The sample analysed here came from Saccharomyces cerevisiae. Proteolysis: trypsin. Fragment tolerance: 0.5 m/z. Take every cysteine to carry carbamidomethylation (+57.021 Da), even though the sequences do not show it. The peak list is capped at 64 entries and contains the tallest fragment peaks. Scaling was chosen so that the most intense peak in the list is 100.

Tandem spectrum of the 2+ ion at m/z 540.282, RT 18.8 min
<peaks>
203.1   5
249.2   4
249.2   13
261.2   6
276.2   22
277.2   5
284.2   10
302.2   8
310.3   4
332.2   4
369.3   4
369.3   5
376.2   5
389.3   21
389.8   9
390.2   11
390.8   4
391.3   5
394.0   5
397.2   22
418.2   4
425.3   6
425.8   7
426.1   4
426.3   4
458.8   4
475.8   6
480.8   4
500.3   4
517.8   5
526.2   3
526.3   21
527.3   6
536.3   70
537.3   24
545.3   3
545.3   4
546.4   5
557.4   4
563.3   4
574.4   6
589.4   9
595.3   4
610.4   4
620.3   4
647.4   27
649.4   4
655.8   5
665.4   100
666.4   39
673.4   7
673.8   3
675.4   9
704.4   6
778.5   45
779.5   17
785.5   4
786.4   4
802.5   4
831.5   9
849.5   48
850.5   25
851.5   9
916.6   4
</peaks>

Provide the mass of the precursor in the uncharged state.
That works out to 1078.549 Da: (m/z − 1.00728) × 2.

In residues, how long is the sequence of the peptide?
9 amino acid residues.

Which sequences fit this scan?
ETALEFLEK
Posterior probability: 99%
Competing matches: -

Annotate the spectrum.
203.1 [a2] | 276.2 [y2] | 284.2 [b3-H2O] | 302.2 [b3] | 389.3 [y3] | 389.8 [y6^2+] | 397.2 [b4-H2O] | 425.3 [y7^2+] | 475.8 [y8^2+] | 526.3 [b5-H2O] | 527.3 [b5-H2O 13C] | 536.3 [y4] | 537.3 [y4 13C] | 647.4 [y5-H2O] | 665.4 [y5] | 666.4 [y5 13C] | 673.4 [b6-H2O] | 778.5 [y6] | 779.5 [y6 13C] | 831.5 [y7-H2O] | 849.5 [y7] | 850.5 [y7 13C]

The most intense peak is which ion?
At m/z 665.4: y5, corresponding to the last 5 residues (EFLEK), charge 1+.

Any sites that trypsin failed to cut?
None.